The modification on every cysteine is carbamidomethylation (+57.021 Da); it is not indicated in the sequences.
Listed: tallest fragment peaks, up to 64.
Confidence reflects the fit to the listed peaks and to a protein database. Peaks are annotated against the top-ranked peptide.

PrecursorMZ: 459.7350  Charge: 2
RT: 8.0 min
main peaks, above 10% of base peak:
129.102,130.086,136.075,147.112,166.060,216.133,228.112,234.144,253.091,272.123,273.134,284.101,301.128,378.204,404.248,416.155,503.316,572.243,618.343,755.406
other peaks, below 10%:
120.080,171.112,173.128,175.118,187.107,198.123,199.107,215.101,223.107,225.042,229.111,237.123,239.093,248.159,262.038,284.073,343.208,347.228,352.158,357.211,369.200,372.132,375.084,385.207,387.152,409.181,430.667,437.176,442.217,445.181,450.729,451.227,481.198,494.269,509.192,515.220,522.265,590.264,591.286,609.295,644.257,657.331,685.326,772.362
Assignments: 147.112: y1, 234.144: y2, 347.228: y3, 404.248: y4, 503.316: y5, 618.343: y6, 755.406: y7, 378.204: y7^2, 301.128: b2, 416.155: b3, 515.220: b4, 572.243: b5, 685.326: b6, 772.362: b7, 129.102: y1-H2O, 130.086: y1-NH3, 216.133: y2-H2O, 369.200: y7-H2O^2, 273.134: a2, 657.331: a6, 450.729: precursor-H2O^2, 451.227: precursor-NH3^2, 171.112: internal GL, 187.107: internal N[Deamidated]V-CO, 215.101: internal N[Deamidated]V, 253.091: internal HN[Deamidated], 272.123: internal N[Deamidated]VG, 352.158: internal HN[Deamidated]V, 357.211: internal VGLS, 385.207: internal N[Deamidated]VGL, 409.181: internal HN[Deamidated]VG, 136.075: Imm-Y
Matches:
* YHN[Deamidated]VGLSK (0.99)
Chemical formula: C41H63N11O13; Calculated monoisotopic mass: 917.4607 Da; Precursor mass error: -5.7 ppm; Matched intensity: 78%; Backbone bonds with an ion: 7 of 7; From protein: Heterogeneous nuclear ribonucleoprotein D0 (HNRNPD, Q14103); Neutral mass: 917.455 Da

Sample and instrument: The origin of the sample is Homo sapiens. Proteins were digested with trypsin. The technique used to fragment the peptides was HCD.